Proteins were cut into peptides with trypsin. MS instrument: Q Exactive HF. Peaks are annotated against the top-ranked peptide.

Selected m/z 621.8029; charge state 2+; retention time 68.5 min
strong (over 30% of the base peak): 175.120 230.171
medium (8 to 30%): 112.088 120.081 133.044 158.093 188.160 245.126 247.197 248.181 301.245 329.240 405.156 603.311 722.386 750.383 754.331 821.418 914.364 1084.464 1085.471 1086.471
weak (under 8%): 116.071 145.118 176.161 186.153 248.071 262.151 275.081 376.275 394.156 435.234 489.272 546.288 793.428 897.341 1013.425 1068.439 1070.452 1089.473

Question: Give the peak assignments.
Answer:
- immonium R-17, 112.088
- immonium F, 120.081
- immonium C(cam), 133.044
- y1-17, 158.093
- y1, 175.120
- whole tag, 230.171
- y2-17, 245.126
- int C[Carbamidomethyl]S, 248.071
- y2, 262.151
- int C[Carbamidomethyl]GG, 275.081
- a1, 301.245
- b1, 329.240
- y3-17, 405.156
- b2, 489.272
- b3, 546.288
- b4, 603.311
- a5, 722.386
- b5, 750.383
- y7, 754.331
- a6, 793.428
- b6, 821.418
- y8-17, 897.341
- y8, 914.364

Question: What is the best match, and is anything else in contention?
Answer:
#1 [TMT6plex]-VC[Carbamidomethyl]GGFAC[Carbamidomethyl]SR: firm

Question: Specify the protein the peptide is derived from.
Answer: Tetraspanin-31 (Tspan31, Q9CQ88), residues 2 to 10.

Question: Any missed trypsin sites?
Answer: None present.